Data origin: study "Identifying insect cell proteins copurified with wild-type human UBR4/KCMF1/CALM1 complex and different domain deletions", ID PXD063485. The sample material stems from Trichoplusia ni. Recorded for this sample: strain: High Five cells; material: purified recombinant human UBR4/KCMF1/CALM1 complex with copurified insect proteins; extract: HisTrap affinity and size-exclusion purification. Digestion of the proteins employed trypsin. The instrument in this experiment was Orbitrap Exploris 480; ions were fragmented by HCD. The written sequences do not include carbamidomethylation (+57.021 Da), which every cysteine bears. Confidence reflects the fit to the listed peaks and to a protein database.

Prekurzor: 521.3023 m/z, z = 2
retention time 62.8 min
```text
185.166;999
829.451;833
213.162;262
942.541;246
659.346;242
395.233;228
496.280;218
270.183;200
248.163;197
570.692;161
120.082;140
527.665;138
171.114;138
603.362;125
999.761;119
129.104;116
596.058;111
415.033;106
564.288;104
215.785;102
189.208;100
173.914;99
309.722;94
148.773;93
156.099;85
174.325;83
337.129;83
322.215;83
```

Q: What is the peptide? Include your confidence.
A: VLGIYTFTK (99%)

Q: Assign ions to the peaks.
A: 248.163 [y2]; 395.233 [y3]; 496.280 [y4]; 659.346 [y5]; 829.451 [y7]; 942.541 [y8]; 213.162 [b2]; 270.183 [b3]; 129.104 [y1-18]; 185.166 [a2]; 171.114 [internal LG]; 120.082 [Imm-F]

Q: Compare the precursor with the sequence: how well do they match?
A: The error is -0.6 ppm, given a calculated m/z of 521.3026.